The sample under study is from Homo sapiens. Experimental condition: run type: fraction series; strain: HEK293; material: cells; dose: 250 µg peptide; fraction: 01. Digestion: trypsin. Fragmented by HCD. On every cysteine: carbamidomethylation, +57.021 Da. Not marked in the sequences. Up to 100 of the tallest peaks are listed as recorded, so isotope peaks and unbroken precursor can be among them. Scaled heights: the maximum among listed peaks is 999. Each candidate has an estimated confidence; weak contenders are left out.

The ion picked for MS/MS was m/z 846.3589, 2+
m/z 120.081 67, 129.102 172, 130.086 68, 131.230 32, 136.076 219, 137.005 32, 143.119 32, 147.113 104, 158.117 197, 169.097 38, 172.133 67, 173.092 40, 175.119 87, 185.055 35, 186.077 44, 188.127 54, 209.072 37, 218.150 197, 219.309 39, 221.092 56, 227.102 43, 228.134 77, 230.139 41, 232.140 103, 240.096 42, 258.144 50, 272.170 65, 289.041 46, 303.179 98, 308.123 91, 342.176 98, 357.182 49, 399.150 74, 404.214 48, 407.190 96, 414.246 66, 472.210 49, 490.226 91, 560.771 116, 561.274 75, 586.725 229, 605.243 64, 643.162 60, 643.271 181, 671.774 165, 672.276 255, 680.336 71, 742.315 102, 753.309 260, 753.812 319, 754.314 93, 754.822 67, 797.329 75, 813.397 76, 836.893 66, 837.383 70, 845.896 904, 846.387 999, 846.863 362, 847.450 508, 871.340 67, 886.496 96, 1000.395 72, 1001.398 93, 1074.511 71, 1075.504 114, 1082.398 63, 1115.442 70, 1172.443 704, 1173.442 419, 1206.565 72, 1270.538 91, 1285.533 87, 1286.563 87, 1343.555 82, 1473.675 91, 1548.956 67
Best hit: VSYGIGDEEHDQ(+0.98)EGR (99%)
Precursor mass error: -2.3 ppm
Explained intensity: 39%
Cleavages seen: 12 of 14
From protein: DNA repair nuclease/redox regulator APEX1 (APEX1, P27695)
Location: 142-156
Species: Homo sapiens
Precursor neutral mass: 1690.703 Da
Peaks accounted for: y1 at 175.12; y2 at 232.14; y4 at 490.23; y5 at 605.24; y6 at 742.32; y7 at 871.34; y8 at 1000.40; y9 at 1115.44; y10 at 1172.44; y10 2+ at 586.73; y11 at 1285.53; y11 2+ at 643.27; y12 2+ at 671.77; y13 2+ at 753.31; b4 at 407.19; y4-H2O at 472.21; b2-H2O at 169.10; int. GIG at 228.13; int. SYG at 308.12; Y immonium at 136.08; y12 2+ M+1 at 672.28; y13 2+ M+1 at 753.81; y13 2+ M+2 at 754.31; y13 2+ M+3 at 754.82; y10 M+1 at 1173.44